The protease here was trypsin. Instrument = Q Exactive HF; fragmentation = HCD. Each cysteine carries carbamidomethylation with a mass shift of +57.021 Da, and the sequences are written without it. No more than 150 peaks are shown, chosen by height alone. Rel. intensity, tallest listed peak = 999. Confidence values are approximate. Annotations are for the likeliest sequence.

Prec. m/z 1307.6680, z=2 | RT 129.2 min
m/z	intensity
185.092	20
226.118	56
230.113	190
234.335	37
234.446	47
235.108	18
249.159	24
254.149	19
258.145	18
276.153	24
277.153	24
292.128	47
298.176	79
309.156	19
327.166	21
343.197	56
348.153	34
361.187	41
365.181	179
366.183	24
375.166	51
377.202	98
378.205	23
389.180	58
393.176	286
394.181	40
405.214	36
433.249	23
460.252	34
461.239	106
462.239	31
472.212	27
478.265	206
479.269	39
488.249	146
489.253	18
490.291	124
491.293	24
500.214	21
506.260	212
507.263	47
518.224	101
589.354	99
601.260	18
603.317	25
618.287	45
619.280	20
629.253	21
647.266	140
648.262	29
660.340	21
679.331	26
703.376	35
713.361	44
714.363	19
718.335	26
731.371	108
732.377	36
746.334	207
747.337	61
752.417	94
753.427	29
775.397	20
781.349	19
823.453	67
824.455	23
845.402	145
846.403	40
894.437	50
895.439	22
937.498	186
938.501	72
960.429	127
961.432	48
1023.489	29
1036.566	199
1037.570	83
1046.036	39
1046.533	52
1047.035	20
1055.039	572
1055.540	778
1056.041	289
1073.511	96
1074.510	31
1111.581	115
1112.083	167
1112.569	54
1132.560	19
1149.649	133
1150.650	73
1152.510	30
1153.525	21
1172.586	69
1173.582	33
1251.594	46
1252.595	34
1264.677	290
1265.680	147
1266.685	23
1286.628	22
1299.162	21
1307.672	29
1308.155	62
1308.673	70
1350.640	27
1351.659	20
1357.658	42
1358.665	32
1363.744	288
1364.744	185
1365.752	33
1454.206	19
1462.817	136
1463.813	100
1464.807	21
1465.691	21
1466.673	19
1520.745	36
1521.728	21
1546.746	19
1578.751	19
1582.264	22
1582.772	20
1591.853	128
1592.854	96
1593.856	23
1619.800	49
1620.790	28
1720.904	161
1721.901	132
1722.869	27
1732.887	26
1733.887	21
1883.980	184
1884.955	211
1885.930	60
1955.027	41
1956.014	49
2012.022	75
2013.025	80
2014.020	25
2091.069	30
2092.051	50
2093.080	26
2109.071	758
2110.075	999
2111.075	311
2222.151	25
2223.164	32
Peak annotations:
* 276.153 = y2
* 377.202 = y3
* 490.291 = y4
* 589.354 = y5
* 752.417 = y6
* 823.453 = y7
* 937.498 = y8
* 1036.566 = y9
* 1149.649 = y10
* 1264.677 = y11
* 1363.744 = y12
* 1462.817 = y13
* 1591.853 = y14
* 1720.904 = y15
* 2012.022 = y18
* 2109.071 = y19
* 1055.039 = y19(2+)
* 2222.151 = y20
* 1111.581 = y20(2+)
* 230.113 = b3
* 393.176 = b4
* 506.260 = b5
* 603.317 = b6
* 660.340 = b7
* 731.371 = b8
* 894.437 = b9
* 1152.510 = b11
* 1251.594 = b12
* 1465.691 = b14
* 1578.751 = b15
* 258.145 = y2-H2O
* 2091.069 = y19-H2O
* 2092.051 = y19-NH3
* 1046.036 = y19-H2O(2+)
* 375.166 = b4-H2O
* 488.249 = b5-H2O
* 713.361 = b8-H2O
* 365.181 = a4
* 478.265 = a5
* 703.376 = a8
* 1299.162 = parent-NH3(2+)
* 1307.672 = parent(2+)
* 226.118 = PGA internal
* 235.108 = AY internal
* 249.159 = YL-CO internal
* 277.153 = YL internal
* 292.128 = GAY internal
* 389.180 = PGAY internal
* 405.214 = GAYL internal
* 518.224 = PGAYE internal
* 647.266 = PGAYEE internal
* 366.183 = a4 M+1
* 378.205 = y3 M+1
* 394.181 = b4 M+1
* 479.269 = a5 M+1
* 489.253 = b5-H2O M+1
* 491.293 = y4 M+1
* 507.263 = b5 M+1
* 714.363 = b8-H2O M+1
* 732.377 = b8 M+1
* 753.427 = y6 M+1
* 824.455 = y7 M+1
* 895.439 = b9 M+1
* 938.501 = y8 M+1
* 1037.570 = y9 M+1
* 1046.533 = y19-H2O(2+) M+1
* 1047.035 = y19-H2O(2+) M+2
* 1055.540 = y19(2+) M+1
* 1056.041 = y19(2+) M+2
* 1112.083 = y20(2+) M+1
* 1150.650 = y10 M+1
* 1252.595 = b12 M+1
* 1265.680 = y11 M+1
* 1266.685 = y11 M+2
* 1364.744 = y12 M+1
* 1365.752 = y12 M+2
* 1463.813 = y13 M+1
* 1464.807 = y13 M+2
* 1592.854 = y14 M+1
* 1593.856 = y14 M+2
* 1721.901 = y15 M+1
* 2013.025 = y18 M+1
* 2014.020 = y18 M+2
* 2110.075 = y19 M+1
* 2111.075 = y19 M+2
* 2223.164 = y20 M+1
Peptide matches:
- TGAYLPGAYEEVVDIVNAYVLTEK (confidence 0.50)
- TGAYLPGAYEEVVDLVNAYVLTEK (confidence 0.50)
The I/L forms fit the peaks equally well.